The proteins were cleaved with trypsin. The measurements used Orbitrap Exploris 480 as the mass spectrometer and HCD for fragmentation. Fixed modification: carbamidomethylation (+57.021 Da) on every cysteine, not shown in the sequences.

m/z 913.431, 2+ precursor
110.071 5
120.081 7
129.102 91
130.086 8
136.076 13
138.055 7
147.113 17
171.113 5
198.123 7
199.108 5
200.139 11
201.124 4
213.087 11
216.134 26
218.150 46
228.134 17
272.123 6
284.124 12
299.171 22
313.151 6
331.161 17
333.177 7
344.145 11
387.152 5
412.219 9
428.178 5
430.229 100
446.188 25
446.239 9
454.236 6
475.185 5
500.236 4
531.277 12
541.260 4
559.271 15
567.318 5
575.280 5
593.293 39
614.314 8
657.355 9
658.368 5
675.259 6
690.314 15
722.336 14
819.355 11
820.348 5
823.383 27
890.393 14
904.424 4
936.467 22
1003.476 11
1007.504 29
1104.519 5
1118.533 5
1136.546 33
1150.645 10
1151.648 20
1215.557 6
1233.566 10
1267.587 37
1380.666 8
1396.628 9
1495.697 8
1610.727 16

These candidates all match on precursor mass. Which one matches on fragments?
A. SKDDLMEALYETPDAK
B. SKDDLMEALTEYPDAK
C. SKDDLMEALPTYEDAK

B
Matched b and y ions: 22 for A, 25 for B and 19 for C.

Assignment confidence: 99%
Identified fragments: 129.102: y1-18; 130.086: y1-17; 136.076: Y immonium; 147.113: y1; 198.123: b2-18; 199.108: b2-17; 200.139: y2-18; 201.124: y2-17; 213.087: internal-PD; 216.134: b2; 218.150: y2; 284.124: internal-PDA; 313.151: b3-18; 331.161: b3; 333.177: y3; 344.145: internal-DDL; 412.219: y4-18; 428.178: b4-18; 430.229: y4; 446.188: b4; 475.185: internal-DDLM; 531.277: a5; 541.260: b5-18; 559.271: b5; 575.280: y5-18; 593.293: y5; 690.314: b6; 722.336: y6; 819.355: b7; 823.383: y7; 890.393: b8; 904.424: precursor-18(2+); 936.467: y8; 1003.476: b9; 1007.504: y9; 1104.519: b10; 1118.533: y10-18; 1136.546: y10; 1215.557: b11-18; 1233.566: b11; 1267.587: y11; 1380.666: y12; 1396.628: b12; 1495.697: y13; 1610.727: y14